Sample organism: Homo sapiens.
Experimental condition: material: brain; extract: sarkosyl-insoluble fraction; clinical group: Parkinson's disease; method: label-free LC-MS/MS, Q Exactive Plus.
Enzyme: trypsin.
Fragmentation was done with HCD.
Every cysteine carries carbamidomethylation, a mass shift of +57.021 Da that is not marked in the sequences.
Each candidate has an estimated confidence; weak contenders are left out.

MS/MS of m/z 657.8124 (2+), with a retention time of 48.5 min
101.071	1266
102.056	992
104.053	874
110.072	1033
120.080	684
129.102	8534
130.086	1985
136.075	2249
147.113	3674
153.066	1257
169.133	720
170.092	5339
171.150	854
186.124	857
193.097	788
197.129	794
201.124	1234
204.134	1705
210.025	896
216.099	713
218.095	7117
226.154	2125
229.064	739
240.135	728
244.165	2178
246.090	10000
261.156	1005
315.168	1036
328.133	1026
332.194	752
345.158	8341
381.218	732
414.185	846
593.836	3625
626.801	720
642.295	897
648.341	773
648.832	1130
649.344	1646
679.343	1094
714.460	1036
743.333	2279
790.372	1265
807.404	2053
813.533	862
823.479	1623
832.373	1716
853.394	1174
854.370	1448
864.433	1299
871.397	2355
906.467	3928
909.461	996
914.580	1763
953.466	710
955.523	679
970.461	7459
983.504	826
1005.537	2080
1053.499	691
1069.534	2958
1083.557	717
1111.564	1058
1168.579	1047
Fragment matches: b2 (246.090), y1-H2O (129.102), b3 (345.158), y8 (970.461), a2 (218.095), y8-CH4SO (906.467), y1 (147.113), y9 (1069.534), y7 (871.397), y6 (743.333), imm. Y (136.075), y9-CH4SO (1005.537), y7-CH4SO (807.404), y1-NH3 (130.086), y7-NH3 (854.370), imm. Q (101.071), y2-NH3 (201.124), y7-H2O (853.394), y6-CH4SO (679.343), b3-NH3 (328.133), y5 (642.295), imm. M (104.053), b2-NH3 (229.064), y3 (381.218), TN internal (216.099)
Matches:
  NMVVQTNM[Oxidation]YAK [very strong]
Explained intensity: 61%
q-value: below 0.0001
Precursor neutral mass: 1313.610 Da
Residues the ladder does not order: N1-M2, N7-M8, Y9-A10